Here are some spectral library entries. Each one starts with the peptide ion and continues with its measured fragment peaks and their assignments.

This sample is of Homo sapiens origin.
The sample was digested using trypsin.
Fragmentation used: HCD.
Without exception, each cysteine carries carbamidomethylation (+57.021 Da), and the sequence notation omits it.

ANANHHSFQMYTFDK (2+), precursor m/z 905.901
110.072 / 37% <immonium H>
120.081 / 29% <immonium F>
129.103 / 49% <y1-H2O>
130.086 / 23% <y1-NH3>
136.076 / 23% <immonium Y>
147.113 / 63% <y1>
186.088 / 29% <b2>
226.119 / 25%
262.140 / 100% <y2>
395.193 / 33%
409.209 / 68% <y3>
480.231 / 46% <a5>
504.226 / 77% <b9++>
508.227 / 62% <b5>
510.257 / 88% <y4>
569.747 / 49% <b10++>
617.290 / 29% <a6>
645.285 / 56% <b6>
651.778 / 20%
673.318 / 46% <y5>
692.799 / 31% <b12-H2O++>
720.820 / 22% <y11++>
732.313 / 21% <b7>
804.363 / 25% <y6>
813.359 / 19% <y13++>
879.386 / 24% <b8>
888.882 / 19%
896.889 / 26% <parent-H2O++>
897.389 / 85% <parent-NH3++>
999.451 / 27%
999.940 / 19%
1007.445 / 45% <b9>
1079.486 / 30% <y8>
1084.479 / 22%
1138.485 / 42% <b10>
1166.519 / 67% <y9>
1221.514 / 19%
1301.552 / 27% <b11>
1303.576 / 58% <y10>
1384.584 / 19% <b12-H2O>
Est. probability: 99%

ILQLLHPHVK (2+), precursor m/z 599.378
110.072 / 12% <immonium H>
127.087 / 17%
129.103 / 14% <y1-H2O>
130.086 / 8% <y1-NH3>
133.086 / 10%
147.113 / 11% <y1>
155.082 / 10%
199.181 / 49% <a2>
227.176 / 27% <b2>
235.119 / 53% <internal HP>
237.135 / 11% <internal HV>
242.151 / 20% <internal LQ>
246.182 / 13% <y2>
248.161 / 11%
334.188 / 12% <internal PHV>
354.167 / 20%
355.235 / 44% <b3>
383.242 / 27% <y3>
443.766 / 10%
447.269 / 9%
468.321 / 11% <b4>
475.268 / 8%
477.287 / 17%
480.294 / 100% <y4>
492.293 / 42% <internal QLLH>
526.289 / 10%
542.834 / 10% <y9++>
549.883 / 13%
551.331 / 13%
617.357 / 11% <y5>
690.404 / 22%
718.460 / 10% <b6>
730.436 / 24% <y6>
789.469 / 13%
808.458 / 8%
843.522 / 31% <y7>
886.527 / 74%
953.570 / 10%
954.553 / 24% <y8-NH3>
971.576 / 15% <y8>
Est. probability: 99%

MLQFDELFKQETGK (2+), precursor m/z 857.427
120.081 / 15% <immonium F>
129.102 / 39% <y1-H2O>
147.113 / 16% <y1>
172.115 / 38%
204.134 / 26% <y2>
217.137 / 100% <a2>
230.129 / 11%
231.113 / 18%
242.150 / 20% <internal LQ>
245.076 / 26% <internal DE>
245.131 / 26% <b2>
248.139 / 10%
259.107 / 10%
263.103 / 9% <internal FD>
305.182 / 41% <y3>
358.160 / 13% <internal DEL>
373.148 / 11%
373.190 / 37% <b3>
374.134 / 14% <internal FDE-H2O>
391.161 / 13% <internal QFD>
392.145 / 10% <internal FDE>
416.216 / 15% <y4-H2O>
434.226 / 16% <y4>
503.177 / 18%
505.231 / 15% <internal FDEL>
544.272 / 22% <y5-H2O>
545.256 / 31% <y5-NH3>
562.283 / 32% <y5>
671.337 / 10% <y11++>
672.369 / 9% <y6-H2O>
690.377 / 48% <y6>
726.359 / 19% <y12-H2O++>
726.858 / 39% <y12-NH3++>
837.445 / 44% <y7>
950.530 / 29% <y8>
1061.562 / 11% <y9-H2O>
1079.574 / 25% <y9>
1194.601 / 30% <y10>
1341.669 / 38% <y11>
1452.704 / 10% <y12-NH3>
Est. probability: 99%